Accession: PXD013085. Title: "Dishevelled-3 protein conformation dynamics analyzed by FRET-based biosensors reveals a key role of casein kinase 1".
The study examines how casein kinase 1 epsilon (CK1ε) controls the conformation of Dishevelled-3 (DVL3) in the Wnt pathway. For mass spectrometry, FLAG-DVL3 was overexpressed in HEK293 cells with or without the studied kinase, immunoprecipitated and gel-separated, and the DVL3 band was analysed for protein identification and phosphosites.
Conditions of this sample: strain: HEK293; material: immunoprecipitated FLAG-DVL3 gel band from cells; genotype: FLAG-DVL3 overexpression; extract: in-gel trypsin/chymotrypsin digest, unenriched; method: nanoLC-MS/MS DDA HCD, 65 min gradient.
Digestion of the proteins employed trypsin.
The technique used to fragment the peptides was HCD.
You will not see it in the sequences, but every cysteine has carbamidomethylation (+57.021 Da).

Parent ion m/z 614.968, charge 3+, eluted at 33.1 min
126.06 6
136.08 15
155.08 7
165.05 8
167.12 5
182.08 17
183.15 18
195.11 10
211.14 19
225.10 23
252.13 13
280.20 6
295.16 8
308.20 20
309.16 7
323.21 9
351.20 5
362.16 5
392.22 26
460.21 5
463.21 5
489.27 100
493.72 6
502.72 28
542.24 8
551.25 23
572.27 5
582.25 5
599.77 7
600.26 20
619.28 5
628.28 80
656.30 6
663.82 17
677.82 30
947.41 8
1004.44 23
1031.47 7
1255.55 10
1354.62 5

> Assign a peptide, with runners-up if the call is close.
SHHTHPSYGPPGVPPLY
Est. probability: 99%
Alternative assignments: none

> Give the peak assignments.
182.08 = y1, 295.16 = y2, 392.22 = y3, 489.27 = y4, 225.10 = b2, 362.16 = b3, 463.21 = b4, 600.26 = b5, 947.41 = b8, 1004.44 = b9, 502.72 = b9²⁺, 551.25 = b10²⁺, 599.77 = b11²⁺, 1255.55 = b12, 628.28 = b12²⁺, 1354.62 = b13, 677.82 = b13²⁺, 582.25 = b5-H2O, 493.72 = b9-H2O²⁺, 542.24 = b10-H2O²⁺, 619.28 = b12-H2O²⁺, 572.27 = a5, 155.08 = int. GP, 167.12 = int. PP-CO, 183.15 = int. PL-CO, 195.11 = int. PP, 211.14 = int. PL, 252.13 = int. GPP, 308.20 = int. PPL, 309.16 = int. GPPG, 351.20 = int. PPGV, 136.08 = imm(Y)

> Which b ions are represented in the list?
b2, b3, b4, b5, b8, b9, b10, b11, b12 and b13.

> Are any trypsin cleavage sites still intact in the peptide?
Missed sites: 0.

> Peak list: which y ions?
y1, y2, y3 and y4.